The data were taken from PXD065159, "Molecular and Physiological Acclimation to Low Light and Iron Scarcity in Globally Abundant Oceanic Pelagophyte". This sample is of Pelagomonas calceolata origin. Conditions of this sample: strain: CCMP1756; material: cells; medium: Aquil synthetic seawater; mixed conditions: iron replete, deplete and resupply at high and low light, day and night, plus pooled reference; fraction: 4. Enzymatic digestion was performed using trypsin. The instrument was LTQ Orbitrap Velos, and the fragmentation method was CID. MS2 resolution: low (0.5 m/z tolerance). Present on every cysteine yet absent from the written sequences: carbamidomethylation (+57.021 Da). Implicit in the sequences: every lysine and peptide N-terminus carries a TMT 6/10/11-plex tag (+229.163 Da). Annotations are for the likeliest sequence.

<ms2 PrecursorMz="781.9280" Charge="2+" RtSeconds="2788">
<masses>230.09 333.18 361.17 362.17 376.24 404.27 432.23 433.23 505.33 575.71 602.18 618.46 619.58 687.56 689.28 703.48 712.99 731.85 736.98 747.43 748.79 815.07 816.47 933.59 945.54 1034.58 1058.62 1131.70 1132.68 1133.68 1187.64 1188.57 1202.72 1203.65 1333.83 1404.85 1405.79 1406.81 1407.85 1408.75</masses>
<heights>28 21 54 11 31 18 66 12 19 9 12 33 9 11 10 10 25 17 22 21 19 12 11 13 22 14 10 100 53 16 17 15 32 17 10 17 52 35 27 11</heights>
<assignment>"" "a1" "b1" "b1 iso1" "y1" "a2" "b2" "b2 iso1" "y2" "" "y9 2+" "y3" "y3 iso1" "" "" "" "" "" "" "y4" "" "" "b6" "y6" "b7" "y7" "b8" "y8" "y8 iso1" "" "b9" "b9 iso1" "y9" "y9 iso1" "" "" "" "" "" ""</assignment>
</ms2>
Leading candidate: MAPTGEELEK (almost certain, 99%)
Modified residues: only the fixed ones
Formula: C62[13C]8H117N13[15N]2O22S
Protein: Arginine kinase (PECAL_2P14580, A0A8J2WWC0)
Location: 1-10